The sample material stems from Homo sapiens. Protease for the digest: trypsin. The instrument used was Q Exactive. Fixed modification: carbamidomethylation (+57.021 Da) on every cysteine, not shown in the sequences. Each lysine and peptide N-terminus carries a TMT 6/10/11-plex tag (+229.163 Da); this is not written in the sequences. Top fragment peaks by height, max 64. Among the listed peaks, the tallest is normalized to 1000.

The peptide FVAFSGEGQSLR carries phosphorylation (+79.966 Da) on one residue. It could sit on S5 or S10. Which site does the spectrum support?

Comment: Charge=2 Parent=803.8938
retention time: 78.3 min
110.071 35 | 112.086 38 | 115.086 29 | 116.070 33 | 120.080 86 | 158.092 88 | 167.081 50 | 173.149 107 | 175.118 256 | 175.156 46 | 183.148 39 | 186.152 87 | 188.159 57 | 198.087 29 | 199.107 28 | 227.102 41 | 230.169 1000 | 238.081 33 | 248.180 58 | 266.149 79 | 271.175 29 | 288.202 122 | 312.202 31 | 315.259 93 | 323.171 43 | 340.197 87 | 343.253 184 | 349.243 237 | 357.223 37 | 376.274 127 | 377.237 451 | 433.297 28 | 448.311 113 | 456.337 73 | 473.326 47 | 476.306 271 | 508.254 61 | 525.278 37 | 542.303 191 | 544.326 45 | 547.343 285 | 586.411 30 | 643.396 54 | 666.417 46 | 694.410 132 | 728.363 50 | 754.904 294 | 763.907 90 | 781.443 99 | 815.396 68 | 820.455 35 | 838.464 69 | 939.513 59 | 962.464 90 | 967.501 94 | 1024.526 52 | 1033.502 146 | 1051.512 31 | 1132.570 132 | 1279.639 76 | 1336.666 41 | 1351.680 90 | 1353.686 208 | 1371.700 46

Take b5 at 781.443, b6 at 838.464 and b7 at 967.501: this evidence fits S10 and not S5. It is on S10, making the peptide FVAFSGEGQS(ph)LR.

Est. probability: 0.99
Fragment ions:
230.169: whole tag
377.237: b1
754.904: parent-H3PO4++
547.343: b3
476.306: b2
175.118: y1
349.243: a1
542.303: y5-H3PO4
1033.502: y10-H3PO4
694.410: b4
1132.570: y11-H3PO4
288.202: y2
448.311: a2
781.443: b5
967.501: b7
962.464: y9-H3PO4
158.092: y1-NH3
120.080: immonium F
838.464: b6
815.396: y8-H3PO4
939.513: a7
1024.526: b8
728.363: y7-H3PO4
666.417: a4
112.086: immonium R-NH3
357.223: y3-H3PO4
820.455: b6-H2O
271.175: y2-NH3